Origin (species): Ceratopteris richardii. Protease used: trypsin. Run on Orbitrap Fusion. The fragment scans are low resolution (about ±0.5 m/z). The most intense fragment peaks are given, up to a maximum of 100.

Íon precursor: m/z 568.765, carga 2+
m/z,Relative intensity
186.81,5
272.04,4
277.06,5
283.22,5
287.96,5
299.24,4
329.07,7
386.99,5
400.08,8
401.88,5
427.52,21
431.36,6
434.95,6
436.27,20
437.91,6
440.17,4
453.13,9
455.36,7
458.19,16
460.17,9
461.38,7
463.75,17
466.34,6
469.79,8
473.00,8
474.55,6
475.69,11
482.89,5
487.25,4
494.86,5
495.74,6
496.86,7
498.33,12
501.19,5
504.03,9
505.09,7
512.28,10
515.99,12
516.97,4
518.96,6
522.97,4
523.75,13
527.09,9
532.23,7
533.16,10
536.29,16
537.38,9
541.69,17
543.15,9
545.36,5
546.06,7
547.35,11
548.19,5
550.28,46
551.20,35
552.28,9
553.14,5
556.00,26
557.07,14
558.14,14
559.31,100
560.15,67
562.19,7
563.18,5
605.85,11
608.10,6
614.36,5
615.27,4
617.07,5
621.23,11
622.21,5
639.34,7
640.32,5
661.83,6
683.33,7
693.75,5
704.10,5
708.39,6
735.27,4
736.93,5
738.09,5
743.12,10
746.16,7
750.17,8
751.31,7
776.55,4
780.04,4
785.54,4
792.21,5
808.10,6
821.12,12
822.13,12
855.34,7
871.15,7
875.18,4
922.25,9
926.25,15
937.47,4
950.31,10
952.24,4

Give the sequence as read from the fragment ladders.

For the precursor at m/z 568.765 in charge state 2+, the neutral mass is 1135.515 Da.

y series | from C-terminus | start H2O + H+ (19.018):
y2 272.04: +253.02 = tentatively P + R, order unknown
y3 329.07: +57.03 = G
y4 458.19: +129.12 = E
y5 621.23: +163.04 = Y
y6 750.17: +128.94 = E
y7 821.12: +70.95 = A
y8 950.31: +129.19 = E
Final y -> MH+: 186.21 = tentatively W, or A + D, or E + G, or S + V, order unknown

b series from the N-terminal end, starting value H+ (1.007):
b(n) 386.99: +385.98 = a gap of unknown composition
b(n) 515.99: +129.00 = E
b(n) 808.10: +292.11 = tentatively E + Y, order unknown
Subtract the last b ion from the whole peptide (MH+, less water): 310.41 = tentatively F + Y, or M(+15.99) + Y, order unknown

That gives [186.21]EAEYEG[253.02]; these steps do not settle the rest.

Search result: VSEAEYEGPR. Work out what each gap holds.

The gap of 186.21 is VS, calculated 186.100.
The gap of 253.02 is PR, calculated 253.154.
The whole peptide comes to 1135.515 Da, against 1135.515 measured.

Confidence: 99%
Marked peaks: 272.04 = y(2), 287.96 = a(3), 329.07 = y(3), 386.99 = b(4), 458.19 = y(4), 475.69 = y(8)++, 515.99 = b(5), 516.97 = b(5) M+1, 559.31 = precursor-H2O++, 621.23 = y(5), 622.21 = y(5) M+1, 750.17 = y(6), 808.10 = b(7), 821.12 = y(7), 950.31 = y(8)